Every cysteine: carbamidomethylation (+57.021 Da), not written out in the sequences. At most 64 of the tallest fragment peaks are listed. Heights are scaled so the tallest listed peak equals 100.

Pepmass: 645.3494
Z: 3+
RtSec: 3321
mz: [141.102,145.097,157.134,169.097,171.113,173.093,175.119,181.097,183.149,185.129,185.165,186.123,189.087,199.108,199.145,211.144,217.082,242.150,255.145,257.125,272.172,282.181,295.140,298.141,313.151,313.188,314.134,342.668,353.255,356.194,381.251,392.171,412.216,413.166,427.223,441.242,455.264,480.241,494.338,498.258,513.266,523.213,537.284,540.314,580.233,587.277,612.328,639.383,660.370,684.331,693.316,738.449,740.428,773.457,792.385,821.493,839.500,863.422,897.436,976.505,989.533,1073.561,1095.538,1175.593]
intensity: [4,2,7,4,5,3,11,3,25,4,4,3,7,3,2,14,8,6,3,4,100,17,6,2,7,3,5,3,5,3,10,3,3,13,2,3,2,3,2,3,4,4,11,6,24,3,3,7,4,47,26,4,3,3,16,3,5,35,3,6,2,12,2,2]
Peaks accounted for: y(1) (175.119), y(2) (272.172), y(5) (587.277), y(6) (684.331), y(6)^2 (342.668), y(8) (897.436), y(10) (1095.538), b(2) (185.129), b(3) (242.150), b(4) (313.188), b(5) (441.242), b(6) (540.314), b(7) (639.383), b(8) (738.449), b(9) (839.500), y(2)-NH3 (255.145), b(9)-H2O (821.493), a(2) (157.134), GAQ internal (257.125), PTN-H2O internal (295.140), PAE internal (298.141), PTN internal (313.151), GAQV internal (356.194), PAED internal (413.166)
Matches:
1. ALGAQVVVTPTNVPAEDPR (confidence 99%)
Calculated mass: 1933.0269 Da
Error: -0.3 ppm
Intensity explained: 46%
Bond coverage: 13 of 18
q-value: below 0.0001
From protein: Cystathionine beta-synthase (MXAN_2041, Q1DAQ3)
Position in protein: 108-126
Taxon: Myxococcus xanthus
Measured neutral mass: 1933.026 Da
Order taken from the database: A1-L2, P10-T11, N12-V13, A15-D17
Likely also present: SEPIAVIGMGCR [z=2] - b(2) (217.082), b(3) (314.134), y(3) (392.171), b(5) (498.258), y(4) (523.213), y(5) (580.233), y(6) (693.316), y(7) (792.385), y(8) (863.422), y(9) (976.505), y(10) (1073.561)

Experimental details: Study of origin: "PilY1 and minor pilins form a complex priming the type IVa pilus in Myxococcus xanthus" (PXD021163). Derived from Myxococcus xanthus DK 1622. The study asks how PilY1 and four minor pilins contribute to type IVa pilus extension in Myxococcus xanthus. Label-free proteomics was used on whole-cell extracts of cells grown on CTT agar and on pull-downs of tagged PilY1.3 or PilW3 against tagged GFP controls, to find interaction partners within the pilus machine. Conditions of this sample: strain: DK1622 derivative. The proteins underwent trypsin digestion. Acquisition was done on Q Exactive.